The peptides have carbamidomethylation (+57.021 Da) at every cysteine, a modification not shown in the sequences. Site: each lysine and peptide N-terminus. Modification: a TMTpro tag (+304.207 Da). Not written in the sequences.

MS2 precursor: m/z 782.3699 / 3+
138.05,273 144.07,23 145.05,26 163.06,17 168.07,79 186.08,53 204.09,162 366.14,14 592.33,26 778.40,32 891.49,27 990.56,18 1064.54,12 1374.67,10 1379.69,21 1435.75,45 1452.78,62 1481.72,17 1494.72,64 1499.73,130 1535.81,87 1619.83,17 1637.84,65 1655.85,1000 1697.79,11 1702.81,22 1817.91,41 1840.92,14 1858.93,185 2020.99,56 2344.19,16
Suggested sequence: GTEWLVN(HexNAc2Hex3)SSR, probability 90%
Formula: C91[13C]7H158N18[15N]2O45 | Precursor mass error: +0.6 ppm | Matched intensity: 77% | Bonds covered: 4 of 9 | Species: Rattus norvegicus | Measured neutral mass: 2344.088 Da | Order not shown by the fragments: G1-E3, N7-R10
Peak annotations:
m/z 1655.85: Y1
m/z 138.05: HexNAc fragment oxonium
m/z 1858.93: Y2
m/z 204.09: HexNAc oxonium
m/z 168.07: HexNAc-2H2O oxonium
m/z 1452.78: Y0
m/z 2020.99: Y3
m/z 186.08: HexNAc-H2O oxonium
m/z 778.40: b4
m/z 891.49: b5
m/z 592.33: b3
m/z 144.07: HexNAc fragment oxonium
m/z 990.56: b6
m/z 366.14: HexHexNAc oxonium

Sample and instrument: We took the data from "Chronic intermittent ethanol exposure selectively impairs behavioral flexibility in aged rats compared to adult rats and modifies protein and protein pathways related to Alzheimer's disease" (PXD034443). Source organism: Rattus norvegicus. The sample: material: hippocampus; time: young adult (8 weeks old at start); tmt mix: ethanol gavage and water gavage rats; fraction: 24. Digestion of the proteins employed trypsin. Spectra were acquired on Q Exactive HF.